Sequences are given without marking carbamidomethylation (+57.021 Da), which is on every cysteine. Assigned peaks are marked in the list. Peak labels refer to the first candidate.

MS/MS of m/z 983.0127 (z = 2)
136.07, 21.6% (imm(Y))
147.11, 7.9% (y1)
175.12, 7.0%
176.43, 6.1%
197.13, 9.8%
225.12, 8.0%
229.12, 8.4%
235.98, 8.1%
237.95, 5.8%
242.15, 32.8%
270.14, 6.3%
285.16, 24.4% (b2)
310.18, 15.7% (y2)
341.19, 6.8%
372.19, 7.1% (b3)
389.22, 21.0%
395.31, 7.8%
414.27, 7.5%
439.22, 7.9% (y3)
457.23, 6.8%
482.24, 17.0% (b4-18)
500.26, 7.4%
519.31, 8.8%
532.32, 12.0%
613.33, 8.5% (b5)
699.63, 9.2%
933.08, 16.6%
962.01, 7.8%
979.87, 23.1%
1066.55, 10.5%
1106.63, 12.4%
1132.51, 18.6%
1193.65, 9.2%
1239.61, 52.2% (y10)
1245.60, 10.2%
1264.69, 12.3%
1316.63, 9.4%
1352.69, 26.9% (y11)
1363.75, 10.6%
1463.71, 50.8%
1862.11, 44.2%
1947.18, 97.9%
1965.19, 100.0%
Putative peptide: [Carbamyl]-LQSQLLSIEKEVDEYK, 75% or something else, 25%

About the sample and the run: In terms of species, the sample is from Rattus norvegicus. Protease for the digest: trypsin. The instrument was Q Exactive.